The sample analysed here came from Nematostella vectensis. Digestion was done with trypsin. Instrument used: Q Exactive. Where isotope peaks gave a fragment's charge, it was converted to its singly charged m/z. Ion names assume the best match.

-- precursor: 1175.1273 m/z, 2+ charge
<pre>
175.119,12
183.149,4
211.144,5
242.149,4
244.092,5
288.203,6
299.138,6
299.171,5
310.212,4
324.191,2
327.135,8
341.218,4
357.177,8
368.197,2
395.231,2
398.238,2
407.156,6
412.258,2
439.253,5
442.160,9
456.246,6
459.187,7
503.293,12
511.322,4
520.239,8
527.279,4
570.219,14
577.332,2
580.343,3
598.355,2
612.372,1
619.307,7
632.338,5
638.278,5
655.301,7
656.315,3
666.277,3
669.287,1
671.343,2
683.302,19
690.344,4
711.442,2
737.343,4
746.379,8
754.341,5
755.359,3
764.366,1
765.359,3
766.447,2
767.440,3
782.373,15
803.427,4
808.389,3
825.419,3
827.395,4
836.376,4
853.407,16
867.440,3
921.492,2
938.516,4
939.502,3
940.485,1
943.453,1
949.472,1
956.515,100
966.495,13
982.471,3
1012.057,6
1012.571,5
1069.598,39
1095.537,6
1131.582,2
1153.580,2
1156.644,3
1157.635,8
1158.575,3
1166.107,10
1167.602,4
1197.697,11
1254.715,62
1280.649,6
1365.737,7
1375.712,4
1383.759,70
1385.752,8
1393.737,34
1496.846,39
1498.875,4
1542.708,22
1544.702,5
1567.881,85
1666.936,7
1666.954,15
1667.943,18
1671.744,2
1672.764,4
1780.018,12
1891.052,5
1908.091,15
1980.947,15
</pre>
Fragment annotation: {"y1 +R": 175.119, "y2 +I": 288.203, "y4 +SQ": 503.293, "y5 +E": 632.338, "y6 +N": 746.379, "y8 +PI": 956.515, "y9 +L": 1069.598, "y10 +K": 1197.697, "y11 +G": 1254.715, "y12 +E": 1383.759, "y13 +I": 1496.846, "y14 +A": 1567.881, "y15 +V": 1666.954, "y16 +L": 1780.018, "y17 +Q": 1908.091, "y18++ +D": 1012.057, "b2 +YY": 327.135, "b3 +D": 442.160, "b4 +Q": 570.219, "b5 +L": 683.302, "b6 +V": 782.373, "b7 +A": 853.407, "b8 +I": 966.495, "b9 +E": 1095.537, "b11 +GK": 1280.649, "b12 +L": 1393.737, "y12-H2O": 1365.737, "y17-NH3": 1891.052, "b5-NH3": 666.277, "b6-H2O": 764.366, "b7-NH3": 836.376, "b8-NH3": 949.472, "b12-H2O": 1375.712, "a2": 299.138, "a7": 825.419, "LP-CO internal": 183.149, "LP internal": 211.144, "QL internal": 242.149, "DQ internal": 244.092, "QLV internal": 341.218, "DQL internal": 357.177, "YDQ internal": 407.156, "QLVA internal": 412.258, "DQLV internal": 456.246, "NESQ internal": 459.187, "YDQL internal": 520.239}
Matches:
1. YYDQLVAIEGKLPINESQIR	99%
Mods: none
Theoretical neutral mass: 2348.2376 Da
Matched intensity: 75%
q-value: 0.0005
Source protein: BRO1 domain-containing protein (NEMVEDRAFT_v1g181204, A7RRP2)
Measured neutral mass: 2348.240 Da